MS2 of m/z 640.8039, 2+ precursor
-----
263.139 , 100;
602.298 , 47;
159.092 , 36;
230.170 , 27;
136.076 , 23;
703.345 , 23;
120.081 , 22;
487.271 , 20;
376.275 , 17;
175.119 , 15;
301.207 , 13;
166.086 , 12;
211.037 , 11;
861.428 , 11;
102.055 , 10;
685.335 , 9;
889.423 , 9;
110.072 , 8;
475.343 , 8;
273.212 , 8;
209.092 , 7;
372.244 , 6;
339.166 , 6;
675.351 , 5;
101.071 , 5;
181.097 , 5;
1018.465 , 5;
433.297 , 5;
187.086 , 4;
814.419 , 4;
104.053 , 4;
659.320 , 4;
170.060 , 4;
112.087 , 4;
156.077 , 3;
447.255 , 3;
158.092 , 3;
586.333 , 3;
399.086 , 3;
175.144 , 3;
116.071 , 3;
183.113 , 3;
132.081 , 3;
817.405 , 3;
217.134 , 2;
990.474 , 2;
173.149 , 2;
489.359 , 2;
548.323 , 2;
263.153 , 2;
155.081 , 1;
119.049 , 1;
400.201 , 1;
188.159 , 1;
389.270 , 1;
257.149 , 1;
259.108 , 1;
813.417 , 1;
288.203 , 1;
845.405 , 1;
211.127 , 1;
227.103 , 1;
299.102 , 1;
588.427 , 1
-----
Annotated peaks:
y1 166.086
y2 263.139
b1 301.207
b2 372.244
b3 487.271
b4 602.298
b5 703.345
b6 889.423
b7 1018.465
b5-H2O 685.335
a1 273.212
a5 675.351
a6 861.428
a7 990.474
EP-H2O internal 209.092
EP internal 227.103
imm(E) 102.055
imm(F) 120.081
imm(W) 159.092
intact tag 230.170
Match: (+229.16)-AADDTWEPF [firm, 99%]
Mass error: +0.7 ppm | Share of listed intensity explained: 67% | Bond coverage: 8 of 8 | From protein: Transthyretin (TTR, P02766) | Position in protein: 56-64 | Species: Homo sapiens | Precursor neutral mass: 1279.593 Da | Cleavage: one end was not made by the enzyme

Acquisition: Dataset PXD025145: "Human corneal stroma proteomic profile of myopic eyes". The sample is from Homo sapiens. Lenticule stroma pooled, SDT lysis, FASP trypsin digestion, TMT labelling (6 channels), high-pH reversed-phase fractionation; nano-LC C18, Q Exactive positive mode, data-dependent top-10 HCD. Sample details: run type: fraction series; material: corneal stroma tissue (surgical lenticule); clinical group: myopia; tmt channels: low myopia (3 pools) and high myopia (3 pools); fraction: fraction 2. enzyme=trypsin. Instrument = Q Exactive; fragmentation = HCD.